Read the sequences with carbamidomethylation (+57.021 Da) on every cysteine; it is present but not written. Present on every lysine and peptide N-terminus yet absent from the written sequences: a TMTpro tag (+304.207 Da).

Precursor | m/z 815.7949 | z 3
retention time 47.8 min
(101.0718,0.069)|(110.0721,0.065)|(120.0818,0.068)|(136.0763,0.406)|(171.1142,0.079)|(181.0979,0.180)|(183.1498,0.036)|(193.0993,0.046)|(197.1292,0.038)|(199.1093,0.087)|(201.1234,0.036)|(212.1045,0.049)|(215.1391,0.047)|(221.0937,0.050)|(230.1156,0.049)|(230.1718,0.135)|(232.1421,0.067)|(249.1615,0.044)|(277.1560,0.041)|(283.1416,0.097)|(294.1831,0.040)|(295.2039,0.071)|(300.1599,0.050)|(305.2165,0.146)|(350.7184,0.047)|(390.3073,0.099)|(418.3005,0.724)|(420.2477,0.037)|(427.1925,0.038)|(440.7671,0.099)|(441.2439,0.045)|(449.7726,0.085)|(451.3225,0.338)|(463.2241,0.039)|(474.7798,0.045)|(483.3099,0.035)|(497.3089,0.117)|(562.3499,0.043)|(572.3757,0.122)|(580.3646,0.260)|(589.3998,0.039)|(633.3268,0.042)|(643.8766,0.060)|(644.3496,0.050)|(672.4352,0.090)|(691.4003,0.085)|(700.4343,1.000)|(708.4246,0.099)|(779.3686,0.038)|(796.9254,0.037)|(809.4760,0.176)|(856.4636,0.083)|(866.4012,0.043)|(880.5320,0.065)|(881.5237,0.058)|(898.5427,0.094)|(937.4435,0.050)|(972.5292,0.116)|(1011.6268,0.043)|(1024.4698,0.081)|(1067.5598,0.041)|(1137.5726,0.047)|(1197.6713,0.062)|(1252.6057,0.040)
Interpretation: LPGQPTIEGYLYTQEK
Match probability: 99%
Mods: only the fixed ones
Error: +7.4 ppm
Explained intensity: 73%
From protein: Oligophrenin-1 (Ophn1, Q99J31)
Position in protein: 262-277
Precursor neutral mass: 2444.363 Da
Peaks accounted for: 451.3225 (y1) | 580.3646 (y2) | 708.4246 (y3) | 809.4760 (y4) | 972.5292 (y5) | 418.3005 (b1) | 572.3757 (b3) | 700.4343 (b4) | 898.5427 (b6) | 1011.6268 (b7) | 562.3499 (y2-H2O) | 691.4003 (y3-NH3) | 644.3496 (y8-H2O++) | 880.5320 (b6-H2O) | 390.3073 (a1) | 672.4352 (a4) | 171.1142 (PT-CO internal) | 181.0979 (PT-H2O internal) | 193.0993 (GY-CO internal) | 197.1292 (TI-H2O internal) | 199.1093 (PT internal) | 212.1045 (TQ-H2O internal) | 215.1391 (TI internal) | 221.0937 (GY internal) | 230.1156 (TQ internal) | 249.1615 (YL-CO internal) | 277.1560 (YL internal) | 283.1416 (PGQ internal) | 463.2241 (IEGY internal) | 101.0718 (imm Q) | 136.0763 (imm Y) | 305.2165 (intact tag)

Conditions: Source species: Mus musculus. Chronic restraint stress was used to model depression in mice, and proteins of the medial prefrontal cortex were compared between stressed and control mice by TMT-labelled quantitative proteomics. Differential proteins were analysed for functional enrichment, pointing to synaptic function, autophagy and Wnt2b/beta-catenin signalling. Recorded for this sample: material: medial prefrontal cortex. Digestion enzyme: trypsin. The instrument used was Orbitrap Fusion Lumos.